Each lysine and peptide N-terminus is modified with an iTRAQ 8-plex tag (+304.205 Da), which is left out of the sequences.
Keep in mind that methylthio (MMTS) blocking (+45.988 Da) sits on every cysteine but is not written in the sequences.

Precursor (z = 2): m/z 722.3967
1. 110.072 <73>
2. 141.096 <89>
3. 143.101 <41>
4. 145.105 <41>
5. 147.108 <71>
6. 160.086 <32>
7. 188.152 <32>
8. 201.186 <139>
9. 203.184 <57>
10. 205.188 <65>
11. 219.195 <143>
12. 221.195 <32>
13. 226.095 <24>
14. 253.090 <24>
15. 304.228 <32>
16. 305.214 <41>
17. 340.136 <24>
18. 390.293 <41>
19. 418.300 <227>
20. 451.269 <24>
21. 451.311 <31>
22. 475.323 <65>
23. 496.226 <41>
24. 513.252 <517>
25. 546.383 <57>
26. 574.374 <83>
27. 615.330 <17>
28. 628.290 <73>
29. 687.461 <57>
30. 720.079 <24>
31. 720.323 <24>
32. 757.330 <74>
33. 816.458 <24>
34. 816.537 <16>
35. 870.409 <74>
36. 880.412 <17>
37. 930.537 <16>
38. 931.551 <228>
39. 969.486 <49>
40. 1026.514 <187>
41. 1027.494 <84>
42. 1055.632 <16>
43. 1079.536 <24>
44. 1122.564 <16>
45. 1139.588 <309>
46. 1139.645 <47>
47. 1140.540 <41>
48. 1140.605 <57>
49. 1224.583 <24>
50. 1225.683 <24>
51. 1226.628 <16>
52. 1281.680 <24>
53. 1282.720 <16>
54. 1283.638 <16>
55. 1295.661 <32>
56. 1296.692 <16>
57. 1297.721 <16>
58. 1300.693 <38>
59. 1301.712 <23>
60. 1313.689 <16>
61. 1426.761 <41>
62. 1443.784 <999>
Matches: {"LGVIEDHSNR": 0.99}
PTMs: only the fixed ones
Elemental formula: C54[13C]7H102N19[15N]O20
Theoretical neutral mass: 1442.7784 Da
Intensity explained: 37%
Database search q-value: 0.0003
Observed mass: 1442.779 Da
Residues the ladder does not order: H7-R10
Fragment matches: y4 513.252, b6 931.551, b1 418.300, y9 1026.514, y6 757.330, y7 870.409, Imm-H 110.072, y5 628.290, b2 475.323, a3 546.383, b4 687.461, y8 969.486, whole tag 305.214, y4-NH3 496.226, b5 816.537

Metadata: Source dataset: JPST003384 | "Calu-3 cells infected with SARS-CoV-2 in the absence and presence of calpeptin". Sample from Homo sapiens. Recorded for this sample: strain: Calu-3; material: cells. The proteins had been digested by trypsin. Instrument: TripleTOF 5600.